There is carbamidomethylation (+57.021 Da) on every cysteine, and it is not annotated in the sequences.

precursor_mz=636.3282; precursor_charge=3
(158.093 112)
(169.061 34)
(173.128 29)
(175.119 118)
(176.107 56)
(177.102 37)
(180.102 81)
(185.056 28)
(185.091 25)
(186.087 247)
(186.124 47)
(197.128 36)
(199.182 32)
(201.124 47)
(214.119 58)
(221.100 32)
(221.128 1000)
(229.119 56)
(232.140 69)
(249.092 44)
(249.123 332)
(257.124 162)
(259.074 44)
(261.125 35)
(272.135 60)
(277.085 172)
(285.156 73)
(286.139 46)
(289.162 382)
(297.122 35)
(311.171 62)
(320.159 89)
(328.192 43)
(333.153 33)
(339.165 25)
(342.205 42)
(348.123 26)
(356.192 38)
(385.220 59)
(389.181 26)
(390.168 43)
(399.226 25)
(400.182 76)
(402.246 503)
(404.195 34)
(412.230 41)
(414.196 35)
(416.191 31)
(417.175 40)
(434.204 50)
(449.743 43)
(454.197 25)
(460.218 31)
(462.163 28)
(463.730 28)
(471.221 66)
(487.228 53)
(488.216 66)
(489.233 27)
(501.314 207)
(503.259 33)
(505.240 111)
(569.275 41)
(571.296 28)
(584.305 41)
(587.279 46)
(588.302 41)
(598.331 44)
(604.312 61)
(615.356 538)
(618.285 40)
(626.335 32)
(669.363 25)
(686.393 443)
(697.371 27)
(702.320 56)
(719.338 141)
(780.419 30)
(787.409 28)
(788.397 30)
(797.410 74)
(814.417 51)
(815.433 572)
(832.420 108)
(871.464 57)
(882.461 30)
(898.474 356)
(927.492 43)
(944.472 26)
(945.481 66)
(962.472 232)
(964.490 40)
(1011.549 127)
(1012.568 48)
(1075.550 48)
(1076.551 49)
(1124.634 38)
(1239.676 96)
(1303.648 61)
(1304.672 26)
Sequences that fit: {"TFANAVDLLM[Oxidation]EANVIGGR": "99%"}
Modifications: oxidation on M10
Elemental formula: C82H135N23O27S
Calculated mass: 1905.9618 Da
Mass error: +0.5 ppm
Matched intensity: 80%
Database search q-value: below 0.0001
Annotated peaks:
  221.128 a2
  815.433 y8
  615.356 y6
  402.246 y4
  686.393 y7
  289.162 y3
  898.474 y9-CH4SO
  249.123 b2
  186.087 int(AN)
  962.472 y9
  501.314 y5
  277.085 int(M[Oxidation]E)
  257.124 int(ANA)
  719.338 b7
  175.119 y1
  158.093 y1-NH3
  505.240 b5
  832.420 b8
  1239.676 y12-CH4SO
  320.159 b3
  400.182 int(NAVD)
  285.156 int(NAV)
  232.140 y2
  488.216 b5-NH3
  604.312 b6
  272.135 y3-NH3
  385.220 y4-NH3
  214.119 int(NV)
  229.119 int(DL)
  487.228 b5-H2O
  434.204 b4
  1076.551 y10 13C
  1075.550 y10
  201.124 int(DL-CO)
  186.124 int(NV-CO)
  286.139 int(AVD)
  587.279 b6-NH3
  259.074 int(M[Oxidation]E-H2O)
  249.092 int(M[Oxidation]E-CO)
  598.331 y6-NH3
  927.492 b9-H2O
  390.168 int(LM[Oxidation]E)
  342.205 int(DLL)
  417.175 b4-NH3
  1124.634 y11-CH4SO
  356.192 int(ANAV)
  414.196 int(EANV)
  261.125 int(LM[Oxidation])
  404.195 int(FANA)
  333.153 int(FAN)
  416.191 b4-H2O
  462.163 int(M[Oxidation]EAN)
  348.123 int(M[Oxidation]EA)
  399.226 int(AVDL)
  669.363 y7-NH3

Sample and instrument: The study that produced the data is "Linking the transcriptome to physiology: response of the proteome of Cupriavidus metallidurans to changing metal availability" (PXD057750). The biological material was derived from Cupriavidus metallidurans CH34. Conditions of this sample: medium: Tris-buffered mineral salt medium with sodium gluconate. enzyme=trypsin. Run on Orbitrap Exploris 480, fragmented with HCD.